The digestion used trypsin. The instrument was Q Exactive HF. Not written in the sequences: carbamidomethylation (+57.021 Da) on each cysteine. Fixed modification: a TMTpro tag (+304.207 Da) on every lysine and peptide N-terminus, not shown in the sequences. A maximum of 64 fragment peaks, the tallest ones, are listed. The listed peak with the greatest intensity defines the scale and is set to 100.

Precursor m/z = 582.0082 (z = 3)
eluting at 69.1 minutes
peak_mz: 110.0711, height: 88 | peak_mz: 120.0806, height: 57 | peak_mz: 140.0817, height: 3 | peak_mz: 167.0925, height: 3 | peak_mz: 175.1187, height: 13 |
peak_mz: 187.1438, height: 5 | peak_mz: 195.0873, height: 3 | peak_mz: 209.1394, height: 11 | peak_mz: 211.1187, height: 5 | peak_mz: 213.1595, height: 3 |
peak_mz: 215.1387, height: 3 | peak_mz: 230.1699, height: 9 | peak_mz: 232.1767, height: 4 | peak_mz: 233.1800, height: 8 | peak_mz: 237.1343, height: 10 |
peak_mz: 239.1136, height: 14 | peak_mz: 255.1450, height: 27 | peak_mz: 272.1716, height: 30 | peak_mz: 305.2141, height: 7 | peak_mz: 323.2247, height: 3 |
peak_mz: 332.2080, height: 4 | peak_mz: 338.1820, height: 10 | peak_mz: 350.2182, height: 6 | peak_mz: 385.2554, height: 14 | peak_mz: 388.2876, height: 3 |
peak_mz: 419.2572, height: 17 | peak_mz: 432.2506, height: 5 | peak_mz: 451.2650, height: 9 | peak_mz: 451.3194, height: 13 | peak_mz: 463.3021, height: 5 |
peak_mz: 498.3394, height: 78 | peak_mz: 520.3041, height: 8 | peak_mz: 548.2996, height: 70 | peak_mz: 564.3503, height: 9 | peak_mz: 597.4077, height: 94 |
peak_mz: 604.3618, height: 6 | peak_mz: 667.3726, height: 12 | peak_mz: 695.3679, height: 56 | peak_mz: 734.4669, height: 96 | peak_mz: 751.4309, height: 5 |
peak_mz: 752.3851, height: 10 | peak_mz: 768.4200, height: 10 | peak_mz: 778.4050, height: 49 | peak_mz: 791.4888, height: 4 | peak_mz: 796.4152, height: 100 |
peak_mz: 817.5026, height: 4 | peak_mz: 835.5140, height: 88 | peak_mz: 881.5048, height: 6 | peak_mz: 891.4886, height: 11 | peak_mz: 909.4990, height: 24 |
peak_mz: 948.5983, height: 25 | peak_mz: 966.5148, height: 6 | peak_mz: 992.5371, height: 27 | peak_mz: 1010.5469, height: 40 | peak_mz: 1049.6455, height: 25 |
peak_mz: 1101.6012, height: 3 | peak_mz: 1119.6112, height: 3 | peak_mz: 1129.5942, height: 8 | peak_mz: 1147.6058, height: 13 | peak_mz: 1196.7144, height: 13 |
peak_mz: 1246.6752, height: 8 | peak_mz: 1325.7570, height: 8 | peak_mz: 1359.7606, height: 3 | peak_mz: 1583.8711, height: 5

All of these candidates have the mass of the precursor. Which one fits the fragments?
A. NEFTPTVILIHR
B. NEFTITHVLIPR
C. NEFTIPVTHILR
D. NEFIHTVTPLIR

B: NEFTITHVLIPR.

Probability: 99%
Matched peaks: 110.07 = imm H, 120.08 = imm F, 175.12 = y1, 187.14 = internal TI-CO, 209.14 = internal HV-CO, 211.12 = internal TH-CO, 213.16 = internal VL, 215.14 = internal TI, 237.13 = internal HV, 239.11 = internal TH, 255.15 = y2-NH3, 272.17 = y2, 305.21 = tag ion, 338.18 = internal THV, 350.22 = internal HVL, 385.26 = y3, 419.26 = b1, 451.27 = internal ITHV, 463.30 = internal HVLI, 498.34 = y4, 520.30 = a2, 548.30 = b2, 597.41 = y5, 667.37 = a3, 695.37 = b3, 734.47 = y6, 768.42 = a4, 778.41 = b4-H2O, 796.42 = b4, 817.50 = y7-H2O, 835.51 = y7, 881.50 = a5, 891.49 = b5-H2O, 909.50 = b5, 948.60 = y8, 992.54 = b6-H2O, 1010.55 = b6, 1049.65 = y9, 1119.61 = a7, 1129.59 = b7-H2O, 1147.61 = b7, 1196.71 = y10, 1246.68 = b8, 1325.76 = y11, 1359.76 = b9